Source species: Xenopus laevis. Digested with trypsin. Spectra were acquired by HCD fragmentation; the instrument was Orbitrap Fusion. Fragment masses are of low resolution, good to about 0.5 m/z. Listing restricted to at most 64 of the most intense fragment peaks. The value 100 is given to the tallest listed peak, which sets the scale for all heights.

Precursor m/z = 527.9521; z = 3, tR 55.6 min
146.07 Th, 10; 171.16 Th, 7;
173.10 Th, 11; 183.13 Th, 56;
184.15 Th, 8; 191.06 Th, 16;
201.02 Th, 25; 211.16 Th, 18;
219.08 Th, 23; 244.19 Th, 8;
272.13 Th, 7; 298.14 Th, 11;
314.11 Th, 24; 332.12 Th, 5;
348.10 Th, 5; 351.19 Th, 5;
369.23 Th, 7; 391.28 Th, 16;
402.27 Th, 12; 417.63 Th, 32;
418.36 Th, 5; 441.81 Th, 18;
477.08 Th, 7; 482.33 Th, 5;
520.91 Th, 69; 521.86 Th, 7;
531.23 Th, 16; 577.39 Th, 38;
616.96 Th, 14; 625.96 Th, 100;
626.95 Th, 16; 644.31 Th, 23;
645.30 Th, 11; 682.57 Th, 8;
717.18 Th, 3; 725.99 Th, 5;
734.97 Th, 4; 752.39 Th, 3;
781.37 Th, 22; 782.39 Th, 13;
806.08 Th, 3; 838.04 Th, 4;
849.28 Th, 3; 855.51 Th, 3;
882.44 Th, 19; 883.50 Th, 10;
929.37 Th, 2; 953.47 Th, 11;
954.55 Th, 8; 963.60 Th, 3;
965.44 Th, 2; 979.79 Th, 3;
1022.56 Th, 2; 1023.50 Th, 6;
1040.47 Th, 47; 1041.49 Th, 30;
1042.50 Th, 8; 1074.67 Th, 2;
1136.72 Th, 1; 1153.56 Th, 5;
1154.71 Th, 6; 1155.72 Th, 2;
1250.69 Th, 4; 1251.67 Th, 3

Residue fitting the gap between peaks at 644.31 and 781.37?
Delta = 137.06; match: histidine (H) (residue mass 137.06).

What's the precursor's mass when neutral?
1580.834 Da, i.e. (m/z − 1.00728) × 3.

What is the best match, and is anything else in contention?
MSLPISATHLEINR
Est. probability: 0.99

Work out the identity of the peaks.
191.06 = a2; 201.02 = b2-H2O; 219.08 = b2; 272.13 = y2-NH3; 314.11 = b3-H2O; 332.12 = b3; 391.28 = y6(2+); 402.27 = y3; 417.63 = y11(3+); 441.81 = y7(2+); 477.08 = y8(2+); 520.91 = y9(2+); 531.23 = y4; 577.39 = y10(2+); 616.96 = y11-H2O(2+); 625.96 = y11(2+); 644.31 = y5; 645.30 = y5 iso1; 682.57 = y12(2+); 725.99 = y13(2+); 781.37 = y6; 782.39 = y6 iso1; 882.44 = y7; 883.50 = y7 iso1; 953.47 = y8; 954.55 = y8 iso1; 1040.47 = y9; 1041.49 = y9 iso1; 1153.56 = y10; 1250.69 = y11; 1251.67 = y11 iso1

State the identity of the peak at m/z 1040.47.
m/z 1040.47 is identified as y9, representing the last 9 residues (SATHLEINR), charge 1+.

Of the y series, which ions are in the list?
y3, y4, y5, y6, y7, y8, y9, y10, y11, y12 and y13.

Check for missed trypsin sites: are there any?
There are none.

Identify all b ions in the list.
b2 and b3.